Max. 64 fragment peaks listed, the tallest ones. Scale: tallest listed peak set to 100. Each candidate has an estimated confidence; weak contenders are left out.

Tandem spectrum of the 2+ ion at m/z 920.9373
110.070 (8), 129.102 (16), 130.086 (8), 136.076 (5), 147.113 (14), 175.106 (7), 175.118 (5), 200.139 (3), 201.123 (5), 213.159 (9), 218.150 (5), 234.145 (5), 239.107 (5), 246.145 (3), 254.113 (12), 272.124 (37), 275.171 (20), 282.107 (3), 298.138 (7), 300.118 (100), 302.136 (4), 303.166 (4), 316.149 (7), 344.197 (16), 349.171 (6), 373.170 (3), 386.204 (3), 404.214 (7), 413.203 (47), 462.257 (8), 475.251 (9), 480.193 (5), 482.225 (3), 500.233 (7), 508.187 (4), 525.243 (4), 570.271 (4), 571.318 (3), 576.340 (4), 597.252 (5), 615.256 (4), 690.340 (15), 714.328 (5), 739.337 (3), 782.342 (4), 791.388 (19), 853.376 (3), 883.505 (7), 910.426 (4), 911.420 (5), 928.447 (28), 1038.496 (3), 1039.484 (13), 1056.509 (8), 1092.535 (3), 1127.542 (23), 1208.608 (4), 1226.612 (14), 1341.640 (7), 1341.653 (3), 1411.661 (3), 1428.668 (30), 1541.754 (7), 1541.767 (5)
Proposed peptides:
  (+27.99)-DGVISDVAQHTSQAEGAK (prob. 90%)
PTMs: formylation on the N-terminus
Calculated mass: 1839.8599 Da
Backbone bonds with an ion: 14 of 17
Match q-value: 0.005
Measured neutral mass: 1839.860 Da
What each peak is:
m/z 110.070: imm. H
m/z 129.102: y1-H2O
m/z 130.086: y1-NH3
m/z 147.113: y1
m/z 200.139: y2-H2O
m/z 201.123: y2-NH3
m/z 213.159: internal VI
m/z 218.150: y2
m/z 272.124: a3
m/z 275.171: y3
m/z 282.107: b3-H2O
m/z 298.138: internal ISD-H2O
m/z 300.118: b3
m/z 302.136: internal SDV
m/z 316.149: internal ISD
m/z 373.170: internal SDVA
m/z 386.204: y4-H2O
m/z 404.214: y4
m/z 413.203: b4
m/z 475.251: y5
m/z 482.225: b5-H2O
m/z 500.233: b5
m/z 597.252: b6-H2O
m/z 615.256: b6
m/z 690.340: y7
m/z 714.328: b7
m/z 791.388: y8
m/z 911.420: y9-NH3
m/z 928.447: y9
m/z 1038.496: y10-H2O
m/z 1039.484: y10-NH3
m/z 1056.509: y10
m/z 1127.542: y11
m/z 1208.608: y12-H2O
m/z 1226.612: y12
m/z 1341.640: y13
m/z 1428.668: y14
m/z 1541.754: y15

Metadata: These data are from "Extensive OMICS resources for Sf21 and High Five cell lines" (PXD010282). The study covers Spodoptera frugiperda and Trichoplusia ni. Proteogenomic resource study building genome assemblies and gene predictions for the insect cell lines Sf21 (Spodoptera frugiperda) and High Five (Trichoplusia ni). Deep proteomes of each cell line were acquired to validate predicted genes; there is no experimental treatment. Conditions of this sample: strain: Sf21; material: cells; extract: tryptic peptides, high pH reversed-phase prefractionated; method: MaxQuant Andromeda peak list, HCD FTMS. Cleavage enzyme: trypsin. Processing: isotope clusters collapsed and converted to charge 1; other peaks left as measured.